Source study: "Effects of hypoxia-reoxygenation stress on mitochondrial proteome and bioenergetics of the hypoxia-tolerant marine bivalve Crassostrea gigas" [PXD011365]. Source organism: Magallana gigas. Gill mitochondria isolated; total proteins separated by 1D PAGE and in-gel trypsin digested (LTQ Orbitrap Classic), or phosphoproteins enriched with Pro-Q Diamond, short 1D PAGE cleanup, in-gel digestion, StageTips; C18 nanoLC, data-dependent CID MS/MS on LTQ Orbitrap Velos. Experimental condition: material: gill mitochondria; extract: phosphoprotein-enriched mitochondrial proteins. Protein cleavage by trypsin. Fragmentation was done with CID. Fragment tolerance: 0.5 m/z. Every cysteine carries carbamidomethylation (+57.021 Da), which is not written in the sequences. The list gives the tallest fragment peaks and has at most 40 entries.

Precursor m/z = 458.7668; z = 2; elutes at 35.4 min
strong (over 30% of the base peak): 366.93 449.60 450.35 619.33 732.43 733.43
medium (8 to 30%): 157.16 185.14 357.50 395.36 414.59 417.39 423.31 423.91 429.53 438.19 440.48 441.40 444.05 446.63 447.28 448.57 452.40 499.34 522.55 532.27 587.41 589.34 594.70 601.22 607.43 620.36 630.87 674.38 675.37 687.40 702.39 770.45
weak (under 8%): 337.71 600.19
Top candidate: ALISHFTK [99%]
Error: +1.4 ppm
Backbone bonds with an ion: 6 of 7
From protein: 4-hydroxy-2-oxoglutarate aldolase, mitochondrial (A0A8W8J396)
Precursor neutral mass: 915.519 Da
Stretches of unproven order: F6-T7
What each peak is: y3 at 395.36 | y4 at 532.27 | y5 at 619.33 | y6 at 732.43 | y6++ at 366.93 | y7++ at 423.31 | b2 at 185.14 | b7 at 770.45 | a2 at 157.16 | precursor-H2O++ at 449.60 | y5 isotope at 620.36 | y6 isotope at 733.43